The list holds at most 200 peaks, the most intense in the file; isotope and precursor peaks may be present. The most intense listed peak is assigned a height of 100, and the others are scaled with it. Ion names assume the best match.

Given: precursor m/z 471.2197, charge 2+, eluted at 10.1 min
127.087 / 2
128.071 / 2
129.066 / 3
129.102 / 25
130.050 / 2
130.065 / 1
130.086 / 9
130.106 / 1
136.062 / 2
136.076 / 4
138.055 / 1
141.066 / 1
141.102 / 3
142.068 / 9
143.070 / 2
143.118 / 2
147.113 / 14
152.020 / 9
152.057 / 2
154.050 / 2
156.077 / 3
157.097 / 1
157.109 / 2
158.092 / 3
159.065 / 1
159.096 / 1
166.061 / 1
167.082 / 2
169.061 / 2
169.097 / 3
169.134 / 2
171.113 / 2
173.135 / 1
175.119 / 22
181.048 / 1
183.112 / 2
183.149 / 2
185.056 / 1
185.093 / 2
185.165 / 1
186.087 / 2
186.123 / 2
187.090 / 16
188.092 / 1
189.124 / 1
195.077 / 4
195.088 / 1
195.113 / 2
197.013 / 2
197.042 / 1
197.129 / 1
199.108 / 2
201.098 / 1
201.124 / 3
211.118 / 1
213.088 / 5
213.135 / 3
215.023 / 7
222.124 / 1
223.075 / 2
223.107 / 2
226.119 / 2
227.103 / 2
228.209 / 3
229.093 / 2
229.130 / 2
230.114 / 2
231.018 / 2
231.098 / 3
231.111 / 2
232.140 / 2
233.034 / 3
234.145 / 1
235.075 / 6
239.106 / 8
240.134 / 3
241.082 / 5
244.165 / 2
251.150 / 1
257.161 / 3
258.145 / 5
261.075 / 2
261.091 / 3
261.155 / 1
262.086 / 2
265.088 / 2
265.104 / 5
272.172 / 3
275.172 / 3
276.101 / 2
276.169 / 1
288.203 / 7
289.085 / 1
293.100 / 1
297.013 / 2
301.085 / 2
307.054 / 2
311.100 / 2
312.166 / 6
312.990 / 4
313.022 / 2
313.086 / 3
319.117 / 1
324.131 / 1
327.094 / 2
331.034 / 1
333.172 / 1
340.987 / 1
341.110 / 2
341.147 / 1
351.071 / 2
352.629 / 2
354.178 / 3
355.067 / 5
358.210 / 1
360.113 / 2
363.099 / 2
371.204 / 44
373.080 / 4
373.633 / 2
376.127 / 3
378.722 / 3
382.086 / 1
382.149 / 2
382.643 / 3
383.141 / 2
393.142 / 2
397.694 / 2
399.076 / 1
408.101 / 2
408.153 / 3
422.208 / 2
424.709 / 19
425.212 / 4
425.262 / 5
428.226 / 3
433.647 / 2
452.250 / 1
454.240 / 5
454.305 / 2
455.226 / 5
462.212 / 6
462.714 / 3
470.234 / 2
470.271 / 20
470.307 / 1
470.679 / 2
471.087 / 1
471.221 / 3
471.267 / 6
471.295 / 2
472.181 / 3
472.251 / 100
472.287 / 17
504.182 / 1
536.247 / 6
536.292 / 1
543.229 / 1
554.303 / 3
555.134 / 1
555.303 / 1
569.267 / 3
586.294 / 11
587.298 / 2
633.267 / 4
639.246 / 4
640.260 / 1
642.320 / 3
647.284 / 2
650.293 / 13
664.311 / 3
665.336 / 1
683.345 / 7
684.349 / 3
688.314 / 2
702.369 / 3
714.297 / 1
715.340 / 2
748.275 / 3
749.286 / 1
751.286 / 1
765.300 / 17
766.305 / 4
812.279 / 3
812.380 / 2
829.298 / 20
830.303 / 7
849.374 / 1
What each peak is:
mz,ion
175.12,y1 +R
288.20,y2 +L
425.26,y3 +H
554.30,y4 +E
683.35,y5 +E
812.38,y6 +E
157.11,y1-H2O
158.09,y1-NH3
536.29,y4-H2O
665.34,y5-H2O
333.17,y5-H2O++
397.69,y6-H2O++
241.08,b2-H2O
231.10,a2
462.21,precursor-H2O++
471.22,precursor++
462.71,precursor-H2O++ isotope
555.30,y4 isotope
684.35,y5 isotope
Interpretation: EEEEHLR
Match confidence: fairly high, 90%
Also possible: n/a
Modifications: none
Theoretical neutral mass: 940.4250 Da
Intensity explained: 10%
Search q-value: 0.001
Protein: Ras association domain-containing protein 1 (RASSF1, Q9NS23)
Location: 315-321
Taxon: Homo sapiens
Precursor neutral mass: 940.425 Da
Stretches of unproven order: none

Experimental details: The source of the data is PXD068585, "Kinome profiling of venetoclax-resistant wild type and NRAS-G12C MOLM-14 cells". Biological source: Homo sapiens. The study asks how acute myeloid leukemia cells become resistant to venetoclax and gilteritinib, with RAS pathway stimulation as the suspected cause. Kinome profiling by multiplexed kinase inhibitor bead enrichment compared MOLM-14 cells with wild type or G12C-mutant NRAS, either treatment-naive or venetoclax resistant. Sample conditions: strain: MOLM-14; material: cells; genotype: NRAS G12C; extract: multiplexed kinase inhibitor bead enrichment. Digestion: trypsin. Instrument = Q Exactive HF; fragmentation = HCD.